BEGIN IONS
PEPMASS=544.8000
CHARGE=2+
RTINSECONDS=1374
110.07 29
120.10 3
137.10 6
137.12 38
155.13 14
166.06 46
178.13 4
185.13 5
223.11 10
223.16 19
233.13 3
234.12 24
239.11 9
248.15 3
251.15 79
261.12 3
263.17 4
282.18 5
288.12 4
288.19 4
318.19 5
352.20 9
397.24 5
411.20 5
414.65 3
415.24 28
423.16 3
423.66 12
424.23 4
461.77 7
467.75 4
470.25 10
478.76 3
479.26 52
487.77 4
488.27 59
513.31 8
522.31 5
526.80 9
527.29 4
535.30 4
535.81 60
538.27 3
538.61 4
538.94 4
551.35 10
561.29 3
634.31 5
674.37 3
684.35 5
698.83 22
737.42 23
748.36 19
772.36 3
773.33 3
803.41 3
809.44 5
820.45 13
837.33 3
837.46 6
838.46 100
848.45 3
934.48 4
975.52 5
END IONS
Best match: IHTGEKTFR
Match confidence: low, 50%
Other possibilities: none in contention
Observed mass: 1087.585 Da
Peak labels: imm(H) (110.07) | a2 (223.16) | b2 (251.15) | b3 (352.20) | y7-NH3 2+ (411.20) | b5 (538.27) | y8 (975.52)

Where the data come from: Derived from Homo sapiens. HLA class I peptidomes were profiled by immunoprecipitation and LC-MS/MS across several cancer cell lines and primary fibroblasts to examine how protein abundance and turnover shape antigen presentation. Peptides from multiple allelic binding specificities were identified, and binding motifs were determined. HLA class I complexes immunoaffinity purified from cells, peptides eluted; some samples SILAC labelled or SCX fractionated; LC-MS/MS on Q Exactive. Recorded for this sample: strain: HCT116; material: cells; extract: HLA class I bound peptides (immunoprecipitation). Fragment ions were generated by HCD.